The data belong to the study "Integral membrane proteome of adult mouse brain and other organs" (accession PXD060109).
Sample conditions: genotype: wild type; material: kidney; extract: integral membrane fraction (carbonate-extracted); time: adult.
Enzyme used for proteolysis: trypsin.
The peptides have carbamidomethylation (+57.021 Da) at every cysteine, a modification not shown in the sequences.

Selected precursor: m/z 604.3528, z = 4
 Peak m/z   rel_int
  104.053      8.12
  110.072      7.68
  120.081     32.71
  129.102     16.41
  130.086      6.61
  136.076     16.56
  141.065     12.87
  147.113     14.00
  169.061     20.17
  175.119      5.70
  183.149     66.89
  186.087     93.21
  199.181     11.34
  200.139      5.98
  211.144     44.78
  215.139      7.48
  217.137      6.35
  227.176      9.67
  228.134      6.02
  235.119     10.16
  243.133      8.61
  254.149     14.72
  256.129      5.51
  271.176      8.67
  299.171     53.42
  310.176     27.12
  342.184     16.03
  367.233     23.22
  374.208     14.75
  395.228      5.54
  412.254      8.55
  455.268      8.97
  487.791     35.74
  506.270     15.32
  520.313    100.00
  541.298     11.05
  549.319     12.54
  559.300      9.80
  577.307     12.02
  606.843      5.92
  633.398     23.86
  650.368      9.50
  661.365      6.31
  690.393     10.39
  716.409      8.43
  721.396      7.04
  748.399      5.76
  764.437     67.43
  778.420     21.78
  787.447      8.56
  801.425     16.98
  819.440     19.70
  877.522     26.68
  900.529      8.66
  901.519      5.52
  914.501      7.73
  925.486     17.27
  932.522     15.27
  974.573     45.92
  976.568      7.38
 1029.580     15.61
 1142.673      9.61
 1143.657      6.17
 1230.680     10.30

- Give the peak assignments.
  104.053 is immonium M, 110.072 is immonium H, 129.102 is y1-H2O, 130.086 is y1-NH3, 136.076 is immonium Y, 147.113 is y1, 169.061 is b2-NH3, 183.149 is int. PL-CO, 186.087 is b2, 199.181 is int. LL-CO, 200.139 is int. NL-CO, 211.144 is int. PL, 215.139 is int. LE-CO, 227.176 is int. LL, 228.134 is int. NL, 235.119 is int. PH, 243.133 is int. LE, 256.129 is int. SAP, 271.176 is a3, 299.171 is b3, 310.176 is y2, 342.184 is int. PIM, 374.208 is y6-NH3++, 395.228 is b4-NH3, 412.254 is b4, 455.268 is int. LPIM, 487.791 is y8++, 506.270 is int. PHLSA, 520.313 is y4, 541.298 is b5, 606.843 is b12-H2O++, 633.398 is y5, 764.437 is y6, 877.522 is y7, 974.573 is y8, 1230.680 is b12

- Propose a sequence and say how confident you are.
  1) ANLLEIAPHLSAPLPIMLPLYK	high